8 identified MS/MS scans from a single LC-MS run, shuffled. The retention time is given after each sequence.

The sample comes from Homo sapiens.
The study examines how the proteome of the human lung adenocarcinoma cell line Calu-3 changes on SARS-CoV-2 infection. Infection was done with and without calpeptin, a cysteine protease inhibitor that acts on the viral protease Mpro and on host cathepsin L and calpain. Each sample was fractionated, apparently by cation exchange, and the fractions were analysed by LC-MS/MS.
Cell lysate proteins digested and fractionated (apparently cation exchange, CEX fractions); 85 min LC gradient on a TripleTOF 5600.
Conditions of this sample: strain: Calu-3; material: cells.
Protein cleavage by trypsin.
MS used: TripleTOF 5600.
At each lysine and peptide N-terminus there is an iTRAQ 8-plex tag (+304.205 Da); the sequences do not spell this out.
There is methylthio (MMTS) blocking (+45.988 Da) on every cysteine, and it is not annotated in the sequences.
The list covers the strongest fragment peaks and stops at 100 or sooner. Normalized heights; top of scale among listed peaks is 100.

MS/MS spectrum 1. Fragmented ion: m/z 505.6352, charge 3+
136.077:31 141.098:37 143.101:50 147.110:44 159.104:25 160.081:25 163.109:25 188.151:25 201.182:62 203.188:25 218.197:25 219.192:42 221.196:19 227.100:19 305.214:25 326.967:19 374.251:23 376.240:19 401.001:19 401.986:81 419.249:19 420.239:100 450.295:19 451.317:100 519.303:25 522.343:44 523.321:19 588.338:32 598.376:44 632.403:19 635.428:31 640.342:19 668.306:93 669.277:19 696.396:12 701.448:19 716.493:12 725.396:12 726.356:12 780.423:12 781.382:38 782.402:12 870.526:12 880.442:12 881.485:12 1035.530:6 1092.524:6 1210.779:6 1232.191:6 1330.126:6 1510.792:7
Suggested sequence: DVCIVLAK (confident, 99%)
Peak assignments: b1 (420.239) | y1 (451.317) | b2 (519.303) | y2 (522.343) | y3 (635.428) | b3 (668.306) | y4-H2O (716.493) | b4 (781.382) | b5 (880.442)
Eluted at 49.0 min

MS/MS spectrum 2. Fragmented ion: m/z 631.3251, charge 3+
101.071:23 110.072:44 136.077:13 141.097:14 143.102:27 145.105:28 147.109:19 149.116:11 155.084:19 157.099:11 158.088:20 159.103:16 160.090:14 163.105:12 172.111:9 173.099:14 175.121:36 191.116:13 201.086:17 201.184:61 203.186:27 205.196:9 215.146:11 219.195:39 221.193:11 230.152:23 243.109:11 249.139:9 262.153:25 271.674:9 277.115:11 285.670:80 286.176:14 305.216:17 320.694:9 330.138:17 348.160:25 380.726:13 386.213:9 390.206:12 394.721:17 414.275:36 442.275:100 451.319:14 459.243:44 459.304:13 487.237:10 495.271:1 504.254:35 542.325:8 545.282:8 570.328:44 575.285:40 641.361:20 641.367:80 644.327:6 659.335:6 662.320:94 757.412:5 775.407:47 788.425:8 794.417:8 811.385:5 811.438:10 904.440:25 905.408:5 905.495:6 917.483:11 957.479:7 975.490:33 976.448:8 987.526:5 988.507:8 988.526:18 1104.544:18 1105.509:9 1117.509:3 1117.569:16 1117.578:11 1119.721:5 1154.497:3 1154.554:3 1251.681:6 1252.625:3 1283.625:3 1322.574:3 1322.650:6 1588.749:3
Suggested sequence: HQAFEAELSANQSR (confident, 99%)
Peak assignments: imm Q (101.071) | imm H (110.072) | y1 (175.121) | EA internal (201.086) | NQ internal (243.109) | y2 (262.153) | b2^2 (285.670) | whole tag (305.216) | NQS internal (330.138) | b4-NH3^2 (386.213) | y3 (390.206) | b4^2 (394.721) | a1 (414.275) | b1 (442.275) | b5^2 (459.243) | y4 (504.254) | a2 (542.325) | b2 (570.328) | y5 (575.285) | b3 (641.367) | b9^2 (659.335) | y6 (662.320) | y7 (775.407) | b4 (788.425) | y8 (904.440) | b5 (917.483) | y9-H2O (957.479) | y9 (975.490) | b6 (988.507) | y10 (1104.544) | b7 (1117.569) | y12 (1322.650)
Eluted at 31.7 min

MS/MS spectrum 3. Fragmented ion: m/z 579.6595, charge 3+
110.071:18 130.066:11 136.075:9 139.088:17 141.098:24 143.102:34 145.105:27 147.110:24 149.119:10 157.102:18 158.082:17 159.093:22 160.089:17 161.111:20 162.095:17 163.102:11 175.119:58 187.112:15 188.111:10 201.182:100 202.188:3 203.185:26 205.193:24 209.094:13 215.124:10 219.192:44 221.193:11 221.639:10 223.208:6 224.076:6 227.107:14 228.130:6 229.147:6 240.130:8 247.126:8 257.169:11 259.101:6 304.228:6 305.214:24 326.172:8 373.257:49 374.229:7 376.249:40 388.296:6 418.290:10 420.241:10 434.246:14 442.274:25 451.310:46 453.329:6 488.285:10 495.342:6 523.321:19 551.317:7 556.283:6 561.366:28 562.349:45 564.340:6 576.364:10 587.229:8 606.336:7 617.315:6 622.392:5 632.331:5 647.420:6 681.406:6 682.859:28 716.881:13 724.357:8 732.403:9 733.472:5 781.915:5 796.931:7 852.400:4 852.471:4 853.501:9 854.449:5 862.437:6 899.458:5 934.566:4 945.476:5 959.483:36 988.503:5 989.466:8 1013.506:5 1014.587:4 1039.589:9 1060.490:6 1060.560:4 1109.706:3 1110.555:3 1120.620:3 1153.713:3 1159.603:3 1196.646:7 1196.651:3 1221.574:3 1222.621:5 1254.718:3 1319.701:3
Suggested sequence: AFVRPSGTEDVVR (confident, 99%)
Peak assignments: y1 (175.119) | whole tag (305.214) | y3 (373.257) | b1 (376.249) | y4 (488.285) | b2 (523.321) | PSGTED internal (587.229) | y5 (617.315) | b3 (622.392) | b10^2 (682.859) | b11^2 (732.403) | b12^2 (781.915) | y8 (862.437) | y9 (959.483) | b8 (1120.620) | y11-H2O (1196.646)
Eluted at 32.8 min

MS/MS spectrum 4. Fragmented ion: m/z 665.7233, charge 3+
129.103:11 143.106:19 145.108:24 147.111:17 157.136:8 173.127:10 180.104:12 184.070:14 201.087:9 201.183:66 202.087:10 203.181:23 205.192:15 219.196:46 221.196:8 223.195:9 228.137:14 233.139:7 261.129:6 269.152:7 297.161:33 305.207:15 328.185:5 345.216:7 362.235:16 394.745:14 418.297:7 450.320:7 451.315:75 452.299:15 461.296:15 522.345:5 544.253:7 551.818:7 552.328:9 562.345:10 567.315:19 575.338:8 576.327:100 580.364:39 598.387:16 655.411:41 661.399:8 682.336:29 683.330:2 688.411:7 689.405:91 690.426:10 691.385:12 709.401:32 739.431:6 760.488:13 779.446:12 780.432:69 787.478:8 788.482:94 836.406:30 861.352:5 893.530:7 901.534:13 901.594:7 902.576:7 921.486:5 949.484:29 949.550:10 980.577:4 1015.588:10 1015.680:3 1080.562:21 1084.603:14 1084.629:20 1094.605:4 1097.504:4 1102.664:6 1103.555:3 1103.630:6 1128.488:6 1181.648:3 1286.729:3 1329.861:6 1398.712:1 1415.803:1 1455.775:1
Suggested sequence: GVDLVLNSLAEEK (confident, 99%)
Peak assignments: AE internal (201.087) | VDL internal (328.185) | b1 (362.235) | y1 (451.315) | b2 (461.296) | y2-H2O (562.345) | b3 (576.327) | y2 (580.364) | b4 (689.405) | y3-H2O (691.385) | y3 (709.401) | a5 (760.488) | y4 (780.432) | b5 (788.482) | y5 (893.530) | b8-H2O (1084.629) | y7 (1094.605) | b11 (1415.803)
Eluted at 53.8 min

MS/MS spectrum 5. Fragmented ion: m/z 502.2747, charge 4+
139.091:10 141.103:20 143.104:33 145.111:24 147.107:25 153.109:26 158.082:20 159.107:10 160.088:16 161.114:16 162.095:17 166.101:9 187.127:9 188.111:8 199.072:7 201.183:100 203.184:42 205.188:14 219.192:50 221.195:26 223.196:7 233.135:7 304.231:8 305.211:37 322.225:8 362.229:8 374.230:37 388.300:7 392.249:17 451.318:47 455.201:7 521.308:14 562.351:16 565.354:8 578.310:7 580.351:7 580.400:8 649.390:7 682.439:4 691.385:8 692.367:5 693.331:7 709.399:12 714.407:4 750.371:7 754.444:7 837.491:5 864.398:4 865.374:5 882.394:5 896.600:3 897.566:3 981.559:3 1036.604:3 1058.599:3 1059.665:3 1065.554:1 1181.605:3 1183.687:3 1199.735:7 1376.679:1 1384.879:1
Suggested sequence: SEGDGDKEEK (confident, 99%)
Peak assignments: whole tag (305.211) | b1 (392.249) | y1 (451.318) | y2-H2O (562.351) | b3 (578.310) | y2 (580.351) | y3-H2O (691.385) | y3-NH3 (692.367) | b4 (693.331) | y3 (709.399) | b5 (750.371) | b6 (865.374)
Eluted at 22.3 min

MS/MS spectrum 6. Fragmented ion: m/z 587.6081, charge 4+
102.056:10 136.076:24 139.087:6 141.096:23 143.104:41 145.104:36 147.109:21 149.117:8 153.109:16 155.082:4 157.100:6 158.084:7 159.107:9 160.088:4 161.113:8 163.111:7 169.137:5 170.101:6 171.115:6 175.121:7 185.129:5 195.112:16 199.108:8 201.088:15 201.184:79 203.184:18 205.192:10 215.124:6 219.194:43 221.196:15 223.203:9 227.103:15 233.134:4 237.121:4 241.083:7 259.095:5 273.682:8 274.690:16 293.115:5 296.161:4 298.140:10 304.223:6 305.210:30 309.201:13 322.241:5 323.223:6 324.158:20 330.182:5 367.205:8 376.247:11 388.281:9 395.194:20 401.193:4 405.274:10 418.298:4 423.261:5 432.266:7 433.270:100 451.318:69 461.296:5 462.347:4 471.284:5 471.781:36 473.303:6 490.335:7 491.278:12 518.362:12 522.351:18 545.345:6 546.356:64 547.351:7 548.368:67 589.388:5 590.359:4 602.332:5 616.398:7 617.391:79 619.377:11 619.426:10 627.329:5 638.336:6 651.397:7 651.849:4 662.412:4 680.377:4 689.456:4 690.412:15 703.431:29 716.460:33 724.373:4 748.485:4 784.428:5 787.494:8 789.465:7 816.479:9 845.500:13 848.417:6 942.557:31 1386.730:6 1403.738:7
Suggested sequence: QLAVAEGKPPEAPK (confident, 99%)
Peak assignments: imm E (102.056) | AV internal (171.115) | LA internal (185.129) | PP internal (195.112) | PE-CO internal (199.108) | AE internal (201.088) | PE internal (227.103) | y2^2 (274.690) | PEA internal (298.140) | whole tag (305.210) | PPE internal (324.158) | PPEA internal (395.194) | a1 (405.274) | y5^2 (423.261) | b1 (433.270) | y1 (451.318) | y6^2 (471.781) | a2 (518.362) | b2 (546.356) | y2 (548.368) | a3 (589.388) | b3 (617.391) | AEGK internal (690.412) | b8^2 (703.431) | b4 (716.460) | b5 (787.494) | y10^2 (816.479) | y5 (845.500) | y6 (942.557)
Eluted at 33.8 min

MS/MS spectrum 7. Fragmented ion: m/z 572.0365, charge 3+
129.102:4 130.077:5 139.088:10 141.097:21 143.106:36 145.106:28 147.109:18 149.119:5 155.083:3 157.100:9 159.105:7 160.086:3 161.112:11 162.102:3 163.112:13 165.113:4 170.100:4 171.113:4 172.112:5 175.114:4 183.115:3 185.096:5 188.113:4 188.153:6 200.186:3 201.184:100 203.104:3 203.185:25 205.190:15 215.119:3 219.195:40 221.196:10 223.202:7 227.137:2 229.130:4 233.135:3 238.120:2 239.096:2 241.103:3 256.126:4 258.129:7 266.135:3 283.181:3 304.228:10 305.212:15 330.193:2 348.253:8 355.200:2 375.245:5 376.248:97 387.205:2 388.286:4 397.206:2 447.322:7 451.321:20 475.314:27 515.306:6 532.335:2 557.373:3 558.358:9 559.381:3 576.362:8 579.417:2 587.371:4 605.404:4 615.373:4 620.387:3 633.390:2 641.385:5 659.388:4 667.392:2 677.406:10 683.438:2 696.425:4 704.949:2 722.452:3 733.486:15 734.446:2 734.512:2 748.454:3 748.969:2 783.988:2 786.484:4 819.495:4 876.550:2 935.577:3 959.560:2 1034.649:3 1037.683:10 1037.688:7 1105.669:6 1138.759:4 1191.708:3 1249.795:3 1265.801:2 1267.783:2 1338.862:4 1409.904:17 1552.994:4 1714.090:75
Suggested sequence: AVTTPGKK (confident, 98%)
Peak assignments: TPG-H2O internal (238.120) | TPG internal (256.126) | whole tag (305.212) | a1 (348.253) | b1 (376.248) | a2 (447.322) | y1 (451.321) | b2 (475.314) | b3-H2O (558.358) | b3 (576.362) | y6^2 (620.387) | b4-H2O (659.388) | b4 (677.406) | y4 (1037.688) | y5 (1138.759) | y7 (1338.862) | precursor (1714.090)
Eluted at 25.4 min

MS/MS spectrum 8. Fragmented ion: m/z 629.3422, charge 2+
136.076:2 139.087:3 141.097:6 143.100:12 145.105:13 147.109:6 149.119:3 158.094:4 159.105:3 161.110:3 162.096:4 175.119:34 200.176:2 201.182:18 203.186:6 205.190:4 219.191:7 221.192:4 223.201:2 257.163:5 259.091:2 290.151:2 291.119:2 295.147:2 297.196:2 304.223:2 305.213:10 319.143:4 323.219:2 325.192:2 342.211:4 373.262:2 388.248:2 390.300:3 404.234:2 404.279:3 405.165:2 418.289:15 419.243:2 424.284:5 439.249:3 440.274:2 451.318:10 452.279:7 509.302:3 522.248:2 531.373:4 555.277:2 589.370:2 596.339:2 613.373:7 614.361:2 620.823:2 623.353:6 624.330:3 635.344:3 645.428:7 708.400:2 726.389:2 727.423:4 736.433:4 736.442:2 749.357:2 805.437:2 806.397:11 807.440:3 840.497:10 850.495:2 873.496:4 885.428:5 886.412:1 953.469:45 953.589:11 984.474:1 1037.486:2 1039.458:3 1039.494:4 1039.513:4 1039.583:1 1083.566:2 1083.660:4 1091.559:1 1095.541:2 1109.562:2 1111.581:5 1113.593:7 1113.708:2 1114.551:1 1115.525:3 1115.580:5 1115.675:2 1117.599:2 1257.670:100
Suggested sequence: FGNICVVR (confident, 99%)
Peak assignments: y1-NH3 (158.094) | y1 (175.119) | y2-NH3 (257.163) | whole tag (305.213) | y3 (373.262) | a1 (424.284) | b1 (452.279) | b2 (509.302) | y4 (522.248) | precursor-NH3^2 (620.823) | b3 (623.353) | y5 (635.344) | b4 (736.433) | y7 (806.397) | b5 (885.428) | b7 (1083.566) | precursor (1257.670)
Eluted at 47.9 min